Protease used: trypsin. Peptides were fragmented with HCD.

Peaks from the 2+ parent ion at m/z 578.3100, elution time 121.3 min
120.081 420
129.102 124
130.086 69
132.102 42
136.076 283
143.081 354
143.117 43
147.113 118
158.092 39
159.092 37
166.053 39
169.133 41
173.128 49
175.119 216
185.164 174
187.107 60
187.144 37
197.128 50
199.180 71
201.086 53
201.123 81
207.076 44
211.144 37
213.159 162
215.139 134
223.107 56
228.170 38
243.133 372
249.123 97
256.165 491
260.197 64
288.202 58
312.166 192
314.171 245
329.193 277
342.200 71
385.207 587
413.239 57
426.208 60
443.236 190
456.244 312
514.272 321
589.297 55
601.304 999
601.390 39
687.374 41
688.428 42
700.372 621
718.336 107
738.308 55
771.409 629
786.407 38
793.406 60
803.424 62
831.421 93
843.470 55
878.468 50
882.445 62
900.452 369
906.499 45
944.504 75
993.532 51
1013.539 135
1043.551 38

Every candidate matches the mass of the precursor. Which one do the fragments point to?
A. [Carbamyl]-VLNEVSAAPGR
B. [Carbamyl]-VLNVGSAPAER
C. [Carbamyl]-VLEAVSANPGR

[Carbamyl]-VLEAVSANPGR, listed as C.

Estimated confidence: strong
Annotation:
mz,ion
601.304,y6
771.409,y8
700.372,y7
385.207,b3
256.165,b2
243.133,internal-LE
900.452,y9
143.081,b1
514.272,y5
456.244,b4
329.193,y3
314.171,internal-LEA
175.119,y1
312.166,y3-NH3
443.236,y4
1013.539,y10
215.139,internal-LE-CO
882.445,y9-H2O
426.208,y4-NH3
187.107,internal-VS
413.239,internal-LEAV
201.086,internal-EA
158.092,y1-NH3
228.170,a2